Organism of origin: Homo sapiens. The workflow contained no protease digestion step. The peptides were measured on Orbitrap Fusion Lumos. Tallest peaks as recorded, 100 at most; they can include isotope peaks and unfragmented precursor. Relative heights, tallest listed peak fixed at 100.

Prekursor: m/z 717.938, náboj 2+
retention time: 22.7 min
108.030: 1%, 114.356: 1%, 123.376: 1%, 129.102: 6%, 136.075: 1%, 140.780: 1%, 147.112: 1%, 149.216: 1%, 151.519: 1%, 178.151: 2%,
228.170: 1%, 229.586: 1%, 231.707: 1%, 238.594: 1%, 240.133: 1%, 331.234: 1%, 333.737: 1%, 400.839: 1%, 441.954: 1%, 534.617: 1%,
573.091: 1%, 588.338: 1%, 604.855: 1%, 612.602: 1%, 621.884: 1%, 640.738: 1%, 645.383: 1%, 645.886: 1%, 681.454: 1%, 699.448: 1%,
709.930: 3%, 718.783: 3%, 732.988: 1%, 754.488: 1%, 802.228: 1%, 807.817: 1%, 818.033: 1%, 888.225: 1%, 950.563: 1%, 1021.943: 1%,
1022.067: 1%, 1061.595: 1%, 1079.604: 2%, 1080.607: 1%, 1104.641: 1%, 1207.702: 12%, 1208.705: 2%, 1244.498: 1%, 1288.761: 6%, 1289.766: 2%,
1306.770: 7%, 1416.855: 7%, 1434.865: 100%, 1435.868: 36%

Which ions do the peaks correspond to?
147.112 y1 +K, 331.234 y3 +AL, 950.563 y8, 1079.604 y9 +E, 1207.702 y10 +K, 1306.770 y11 +V, 228.170 b2 +KV, 1104.641 b9, 588.338 b10 2+ +A, 1288.761 b11 +L, 129.102 y1-H2O, 1061.595 y9-H2O, 1434.865 parent, 136.075 imm(Y), 1080.607 y9 isotope, 1208.705 y10 isotope, 1289.766 b11 isotope, 1435.868 parent isotope

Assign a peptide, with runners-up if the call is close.
KVKEEKAYKALK, confident

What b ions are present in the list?
b2, b9, b10 and b11.

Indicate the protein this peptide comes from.
Serine beta-lactamase-like protein LACTB, mitochondrial (LACTB, P83111), residues 229 to 240.

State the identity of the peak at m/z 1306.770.
Ion y11 is the peak at m/z 1306.770: the last 11 residues (VKEEKAYKALK), charge 1+.